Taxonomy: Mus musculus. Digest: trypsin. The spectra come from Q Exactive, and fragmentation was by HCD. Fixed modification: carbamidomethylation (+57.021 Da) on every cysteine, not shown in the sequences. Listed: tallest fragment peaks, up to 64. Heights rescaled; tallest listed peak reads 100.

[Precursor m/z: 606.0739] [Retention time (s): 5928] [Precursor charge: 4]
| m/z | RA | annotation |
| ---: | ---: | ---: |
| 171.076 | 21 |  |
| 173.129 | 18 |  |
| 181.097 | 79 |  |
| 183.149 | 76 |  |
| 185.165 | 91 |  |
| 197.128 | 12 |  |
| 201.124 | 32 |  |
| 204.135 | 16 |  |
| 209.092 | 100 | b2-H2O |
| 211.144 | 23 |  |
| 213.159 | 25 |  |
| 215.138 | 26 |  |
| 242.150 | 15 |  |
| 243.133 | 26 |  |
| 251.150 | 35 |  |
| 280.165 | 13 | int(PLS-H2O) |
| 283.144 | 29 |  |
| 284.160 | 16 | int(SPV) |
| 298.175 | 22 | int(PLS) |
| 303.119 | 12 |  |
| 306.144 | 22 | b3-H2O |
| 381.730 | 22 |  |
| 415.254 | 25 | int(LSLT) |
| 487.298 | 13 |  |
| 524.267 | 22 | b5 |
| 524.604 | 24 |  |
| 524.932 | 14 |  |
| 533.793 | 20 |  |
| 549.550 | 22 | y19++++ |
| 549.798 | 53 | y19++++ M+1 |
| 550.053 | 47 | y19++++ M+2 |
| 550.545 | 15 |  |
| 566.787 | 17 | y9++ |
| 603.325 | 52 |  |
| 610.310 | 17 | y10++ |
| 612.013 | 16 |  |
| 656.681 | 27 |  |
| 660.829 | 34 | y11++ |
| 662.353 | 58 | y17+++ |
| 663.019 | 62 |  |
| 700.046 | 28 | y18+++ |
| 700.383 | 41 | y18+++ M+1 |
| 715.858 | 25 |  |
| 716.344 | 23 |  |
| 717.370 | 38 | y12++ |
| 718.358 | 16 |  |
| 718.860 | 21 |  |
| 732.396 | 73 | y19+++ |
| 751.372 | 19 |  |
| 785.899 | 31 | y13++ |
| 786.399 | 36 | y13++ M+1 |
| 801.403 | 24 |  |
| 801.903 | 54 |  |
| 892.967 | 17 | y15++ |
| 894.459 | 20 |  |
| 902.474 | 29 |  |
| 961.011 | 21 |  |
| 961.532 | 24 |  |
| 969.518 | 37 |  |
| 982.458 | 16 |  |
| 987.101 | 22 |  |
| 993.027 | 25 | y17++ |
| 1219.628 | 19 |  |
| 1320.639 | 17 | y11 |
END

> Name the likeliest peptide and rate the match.
EPPLSLTIHLTSPVVREEM[+15.9949]EK
Match probability: 99%